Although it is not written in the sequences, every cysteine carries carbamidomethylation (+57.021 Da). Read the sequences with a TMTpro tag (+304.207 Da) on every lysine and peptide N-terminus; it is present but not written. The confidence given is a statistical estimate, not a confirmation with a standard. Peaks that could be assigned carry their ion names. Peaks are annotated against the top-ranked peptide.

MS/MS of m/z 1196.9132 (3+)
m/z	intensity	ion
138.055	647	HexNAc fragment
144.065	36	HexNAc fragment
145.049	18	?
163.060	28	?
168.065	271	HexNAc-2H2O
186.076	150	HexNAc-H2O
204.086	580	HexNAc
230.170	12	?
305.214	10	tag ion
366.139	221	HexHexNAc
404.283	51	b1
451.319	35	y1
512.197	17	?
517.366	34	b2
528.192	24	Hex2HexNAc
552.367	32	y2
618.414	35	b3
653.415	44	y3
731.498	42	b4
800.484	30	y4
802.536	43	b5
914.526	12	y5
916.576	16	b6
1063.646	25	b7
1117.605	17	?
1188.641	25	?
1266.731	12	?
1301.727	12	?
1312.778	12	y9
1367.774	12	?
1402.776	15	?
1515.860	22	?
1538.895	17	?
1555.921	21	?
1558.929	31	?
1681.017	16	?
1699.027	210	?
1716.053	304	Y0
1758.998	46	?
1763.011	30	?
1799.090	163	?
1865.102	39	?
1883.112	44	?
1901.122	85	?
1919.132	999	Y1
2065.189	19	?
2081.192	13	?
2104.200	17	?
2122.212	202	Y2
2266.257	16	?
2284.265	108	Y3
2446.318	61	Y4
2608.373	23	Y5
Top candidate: VLTLANFTTK plus an N-glycan near 1873 Da; its composition is open (90%)
Measured neutral mass: 3587.718 Da

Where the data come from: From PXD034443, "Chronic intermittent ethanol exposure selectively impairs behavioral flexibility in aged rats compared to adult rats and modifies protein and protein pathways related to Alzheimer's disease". Taxon: Rattus norvegicus. Recorded for this sample: material: hippocampus; time: aged (70 weeks old at start); tmt mix: ethanol gavage and water gavage rats; fraction: 19. Digestion protease: trypsin. The spectra were recorded on Q Exactive HF.